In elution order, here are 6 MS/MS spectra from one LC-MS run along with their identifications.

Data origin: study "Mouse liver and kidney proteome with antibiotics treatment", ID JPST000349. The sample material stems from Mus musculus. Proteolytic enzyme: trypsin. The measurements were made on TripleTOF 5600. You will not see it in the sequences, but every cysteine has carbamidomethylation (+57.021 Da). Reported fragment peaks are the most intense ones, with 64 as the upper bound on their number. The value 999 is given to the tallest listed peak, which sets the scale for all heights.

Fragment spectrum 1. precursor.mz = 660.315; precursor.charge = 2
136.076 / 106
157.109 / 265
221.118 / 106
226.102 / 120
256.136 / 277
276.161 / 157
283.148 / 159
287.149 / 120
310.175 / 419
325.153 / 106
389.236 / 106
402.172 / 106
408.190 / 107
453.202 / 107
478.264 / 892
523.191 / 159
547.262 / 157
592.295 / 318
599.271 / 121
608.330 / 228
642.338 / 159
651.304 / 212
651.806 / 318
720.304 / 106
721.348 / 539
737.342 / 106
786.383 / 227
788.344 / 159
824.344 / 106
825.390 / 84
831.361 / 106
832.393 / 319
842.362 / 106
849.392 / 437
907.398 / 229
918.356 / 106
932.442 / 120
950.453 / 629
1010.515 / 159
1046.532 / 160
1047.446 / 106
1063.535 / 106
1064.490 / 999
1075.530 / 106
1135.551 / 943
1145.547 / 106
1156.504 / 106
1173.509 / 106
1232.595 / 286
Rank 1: SPANTQENPAYK (confidence 99%)
Assigned peaks:
136.076 / 106 = imm(Y)
157.109 / 265 = n/a
221.118 / 106 = n/a
226.102 / 120 = n/a
256.136 / 277 = n/a
276.161 / 157 = n/a
283.148 / 159 = n/a
287.149 / 120 = n/a
310.175 / 419 = y2
325.153 / 106 = n/a
389.236 / 106 = n/a
402.172 / 106 = n/a
408.190 / 107 = n/a
453.202 / 107 = b5-H2O
478.264 / 892 = y4
523.191 / 159 = n/a
547.262 / 157 = n/a
592.295 / 318 = n/a
599.271 / 121 = b6
608.330 / 228 = n/a
642.338 / 159 = n/a
651.304 / 212 = precursor-H2O++
651.806 / 318 = precursor-NH3++
720.304 / 106 = n/a
721.348 / 539 = y6
737.342 / 106 = n/a
786.383 / 227 = n/a
788.344 / 159 = n/a
824.344 / 106 = b8-H2O
825.390 / 84 = n/a
831.361 / 106 = n/a
832.393 / 319 = n/a
842.362 / 106 = b8
849.392 / 437 = n/a
907.398 / 229 = n/a
918.356 / 106 = n/a
932.442 / 120 = y8-H2O
950.453 / 629 = y8
1010.515 / 159 = n/a
1046.532 / 160 = n/a
1047.446 / 106 = n/a
1063.535 / 106 = n/a
1064.490 / 999 = y9
1075.530 / 106 = n/a
1135.551 / 943 = n/a
1145.547 / 106 = n/a
1156.504 / 106 = n/a
1173.509 / 106 = b11
1232.595 / 286 = y11

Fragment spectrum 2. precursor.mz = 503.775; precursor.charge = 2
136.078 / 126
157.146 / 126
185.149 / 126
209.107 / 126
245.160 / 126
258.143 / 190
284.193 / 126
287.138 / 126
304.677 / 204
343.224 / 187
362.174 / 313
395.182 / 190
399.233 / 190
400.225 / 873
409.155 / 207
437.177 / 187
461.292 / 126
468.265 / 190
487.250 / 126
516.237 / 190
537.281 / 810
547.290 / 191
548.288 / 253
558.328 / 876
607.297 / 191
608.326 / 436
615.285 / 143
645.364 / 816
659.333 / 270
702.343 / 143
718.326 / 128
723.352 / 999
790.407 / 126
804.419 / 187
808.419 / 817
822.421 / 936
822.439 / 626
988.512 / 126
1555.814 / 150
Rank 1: ALVDAHGPAR (confidence 99%)
Assigned peaks:
136.078 / 126 = n/a
157.146 / 126 = n/a
185.149 / 126 = n/a
209.107 / 126 = n/a
245.160 / 126 = n/a
258.143 / 190 = n/a
284.193 / 126 = b3
287.138 / 126 = n/a
304.677 / 204 = n/a
343.224 / 187 = n/a
362.174 / 313 = y7++
395.182 / 190 = n/a
399.233 / 190 = n/a
400.225 / 873 = y4
409.155 / 207 = n/a
437.177 / 187 = n/a
461.292 / 126 = n/a
468.265 / 190 = y9++
487.250 / 126 = n/a
516.237 / 190 = n/a
537.281 / 810 = y5
547.290 / 191 = n/a
548.288 / 253 = n/a
558.328 / 876 = n/a
607.297 / 191 = n/a
608.326 / 436 = y6
615.285 / 143 = n/a
645.364 / 816 = n/a
659.333 / 270 = n/a
702.343 / 143 = n/a
718.326 / 128 = n/a
723.352 / 999 = y7
790.407 / 126 = n/a
804.419 / 187 = y8-H2O
808.419 / 817 = n/a
822.421 / 936 = y8
822.439 / 626 = n/a
988.512 / 126 = n/a
1555.814 / 150 = n/a

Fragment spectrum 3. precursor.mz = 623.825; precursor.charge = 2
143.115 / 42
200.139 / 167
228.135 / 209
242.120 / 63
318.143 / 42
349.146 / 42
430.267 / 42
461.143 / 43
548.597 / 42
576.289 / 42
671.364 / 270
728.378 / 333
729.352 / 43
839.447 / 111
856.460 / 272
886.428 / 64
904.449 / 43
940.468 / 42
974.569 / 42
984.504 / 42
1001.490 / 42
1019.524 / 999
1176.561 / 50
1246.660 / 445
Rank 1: NLWEKQSVDK (confidence 85%)
Assigned peaks:
143.115 / 42 = n/a
200.139 / 167 = a2
228.135 / 209 = b2
242.120 / 63 = n/a
318.143 / 42 = n/a
349.146 / 42 = n/a
430.267 / 42 = n/a
461.143 / 43 = n/a
548.597 / 42 = n/a
576.289 / 42 = y5
671.364 / 270 = b5
728.378 / 333 = n/a
729.352 / 43 = n/a
839.447 / 111 = n/a
856.460 / 272 = n/a
886.428 / 64 = b7
904.449 / 43 = n/a
940.468 / 42 = n/a
974.569 / 42 = n/a
984.504 / 42 = n/a
1001.490 / 42 = y8-H2O
1019.524 / 999 = y8
1176.561 / 50 = n/a
1246.660 / 445 = n/a

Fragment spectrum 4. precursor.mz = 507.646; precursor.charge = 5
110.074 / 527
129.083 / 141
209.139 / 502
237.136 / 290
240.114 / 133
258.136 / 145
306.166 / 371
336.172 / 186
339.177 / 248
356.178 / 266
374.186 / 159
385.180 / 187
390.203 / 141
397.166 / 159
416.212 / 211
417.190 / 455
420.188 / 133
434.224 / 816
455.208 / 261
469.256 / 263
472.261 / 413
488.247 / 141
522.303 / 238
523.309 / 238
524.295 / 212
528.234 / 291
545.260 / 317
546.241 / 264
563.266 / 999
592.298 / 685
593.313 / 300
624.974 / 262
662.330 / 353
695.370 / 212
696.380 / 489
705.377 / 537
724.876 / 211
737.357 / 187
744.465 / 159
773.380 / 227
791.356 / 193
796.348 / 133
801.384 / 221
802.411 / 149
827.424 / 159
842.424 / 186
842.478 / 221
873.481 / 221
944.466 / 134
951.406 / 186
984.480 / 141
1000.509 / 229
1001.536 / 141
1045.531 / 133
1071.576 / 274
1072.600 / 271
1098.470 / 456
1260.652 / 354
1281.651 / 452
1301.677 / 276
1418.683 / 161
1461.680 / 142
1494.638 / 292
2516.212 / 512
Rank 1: HVHAFIHTPTGTHFCEVEQMR (confidence 99%)
Assigned peaks:
110.074 / 527 = imm(H)
129.083 / 141 = n/a
209.139 / 502 = a2
237.136 / 290 = b2
240.114 / 133 = n/a
258.136 / 145 = n/a
306.166 / 371 = n/a
336.172 / 186 = n/a
339.177 / 248 = n/a
356.178 / 266 = b3-H2O
374.186 / 159 = b3
385.180 / 187 = n/a
390.203 / 141 = n/a
397.166 / 159 = n/a
416.212 / 211 = n/a
417.190 / 455 = y3-NH3
420.188 / 133 = n/a
434.224 / 816 = y3
455.208 / 261 = n/a
469.256 / 263 = int(HAFI)
472.261 / 413 = n/a
488.247 / 141 = n/a
522.303 / 238 = n/a
523.309 / 238 = n/a
524.295 / 212 = n/a
528.234 / 291 = n/a
545.260 / 317 = y4-H2O
546.241 / 264 = y4-NH3
563.266 / 999 = y4
592.298 / 685 = b5
593.313 / 300 = n/a
624.974 / 262 = n/a
662.330 / 353 = y5
695.370 / 212 = n/a
696.380 / 489 = n/a
705.377 / 537 = b6
724.876 / 211 = n/a
737.357 / 187 = n/a
744.465 / 159 = n/a
773.380 / 227 = n/a
791.356 / 193 = n/a
796.348 / 133 = y13++
801.384 / 221 = n/a
802.411 / 149 = n/a
827.424 / 159 = n/a
842.424 / 186 = n/a
842.478 / 221 = n/a
873.481 / 221 = n/a
944.466 / 134 = n/a
951.406 / 186 = y7
984.480 / 141 = n/a
1000.509 / 229 = n/a
1001.536 / 141 = n/a
1045.531 / 133 = n/a
1071.576 / 274 = n/a
1072.600 / 271 = n/a
1098.470 / 456 = y8
1260.652 / 354 = n/a
1281.651 / 452 = b12-H2O
1301.677 / 276 = n/a
1418.683 / 161 = b13-H2O
1461.680 / 142 = n/a
1494.638 / 292 = y12
2516.212 / 512 = n/a

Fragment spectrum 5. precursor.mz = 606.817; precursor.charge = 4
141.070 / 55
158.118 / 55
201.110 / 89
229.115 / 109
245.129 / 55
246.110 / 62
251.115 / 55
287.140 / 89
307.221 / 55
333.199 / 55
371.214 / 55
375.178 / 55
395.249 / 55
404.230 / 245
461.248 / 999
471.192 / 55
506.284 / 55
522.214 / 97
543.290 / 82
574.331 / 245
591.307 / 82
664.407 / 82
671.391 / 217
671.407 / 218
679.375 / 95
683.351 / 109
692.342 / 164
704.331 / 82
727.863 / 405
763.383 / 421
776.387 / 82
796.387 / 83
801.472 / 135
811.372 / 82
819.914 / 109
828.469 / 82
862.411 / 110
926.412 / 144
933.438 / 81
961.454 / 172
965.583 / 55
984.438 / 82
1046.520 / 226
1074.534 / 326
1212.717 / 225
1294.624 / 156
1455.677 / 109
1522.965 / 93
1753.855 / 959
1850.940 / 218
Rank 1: RACQGMSAVIHTAAAIDPLGAASR (confidence 90%)
Assigned peaks:
141.070 / 55 = n/a
158.118 / 55 = n/a
201.110 / 89 = n/a
229.115 / 109 = n/a
245.129 / 55 = y2-NH3
246.110 / 62 = n/a
251.115 / 55 = n/a
287.140 / 89 = b5++
307.221 / 55 = n/a
333.199 / 55 = n/a
371.214 / 55 = n/a
375.178 / 55 = n/a
395.249 / 55 = n/a
404.230 / 245 = y4
461.248 / 999 = y5
471.192 / 55 = n/a
506.284 / 55 = n/a
522.214 / 97 = n/a
543.290 / 82 = n/a
574.331 / 245 = y6
591.307 / 82 = n/a
664.407 / 82 = n/a
671.391 / 217 = y7
671.407 / 218 = n/a
679.375 / 95 = n/a
683.351 / 109 = n/a
692.342 / 164 = b13++
704.331 / 82 = n/a
727.863 / 405 = b14++
763.383 / 421 = b15++
776.387 / 82 = n/a
796.387 / 83 = n/a
801.472 / 135 = n/a
811.372 / 82 = n/a
819.914 / 109 = b16++
828.469 / 82 = n/a
862.411 / 110 = n/a
926.412 / 144 = n/a
933.438 / 81 = n/a
961.454 / 172 = b9
965.583 / 55 = n/a
984.438 / 82 = n/a
1046.520 / 226 = b21++
1074.534 / 326 = b10
1212.717 / 225 = n/a
1294.624 / 156 = b12-H2O
1455.677 / 109 = n/a
1522.965 / 93 = n/a
1753.855 / 959 = b17
1850.940 / 218 = b18

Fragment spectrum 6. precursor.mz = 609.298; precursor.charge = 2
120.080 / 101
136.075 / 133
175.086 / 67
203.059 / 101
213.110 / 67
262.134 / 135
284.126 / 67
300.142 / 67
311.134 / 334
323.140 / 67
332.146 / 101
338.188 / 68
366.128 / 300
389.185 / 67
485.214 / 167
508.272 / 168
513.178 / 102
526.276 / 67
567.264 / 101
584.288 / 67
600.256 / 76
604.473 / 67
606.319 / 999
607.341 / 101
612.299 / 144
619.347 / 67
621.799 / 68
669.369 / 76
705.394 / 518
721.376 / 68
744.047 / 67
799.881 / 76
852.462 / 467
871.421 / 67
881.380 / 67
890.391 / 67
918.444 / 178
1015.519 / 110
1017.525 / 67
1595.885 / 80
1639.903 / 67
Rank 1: SDYFVPFSAGK (confidence 90%)
Assigned peaks:
120.080 / 101 = imm(F)
136.075 / 133 = imm(Y)
175.086 / 67 = n/a
203.059 / 101 = n/a
213.110 / 67 = n/a
262.134 / 135 = n/a
284.126 / 67 = n/a
300.142 / 67 = n/a
311.134 / 334 = n/a
323.140 / 67 = n/a
332.146 / 101 = n/a
338.188 / 68 = n/a
366.128 / 300 = b3
389.185 / 67 = n/a
485.214 / 167 = n/a
508.272 / 168 = y9++
513.178 / 102 = n/a
526.276 / 67 = n/a
567.264 / 101 = n/a
584.288 / 67 = n/a
600.256 / 76 = n/a
604.473 / 67 = n/a
606.319 / 999 = y6
607.341 / 101 = n/a
612.299 / 144 = n/a
619.347 / 67 = n/a
621.799 / 68 = n/a
669.369 / 76 = n/a
705.394 / 518 = y7
721.376 / 68 = n/a
744.047 / 67 = n/a
799.881 / 76 = n/a
852.462 / 467 = y8
871.421 / 67 = n/a
881.380 / 67 = n/a
890.391 / 67 = n/a
918.444 / 178 = n/a
1015.519 / 110 = y9
1017.525 / 67 = n/a
1595.885 / 80 = n/a
1639.903 / 67 = n/a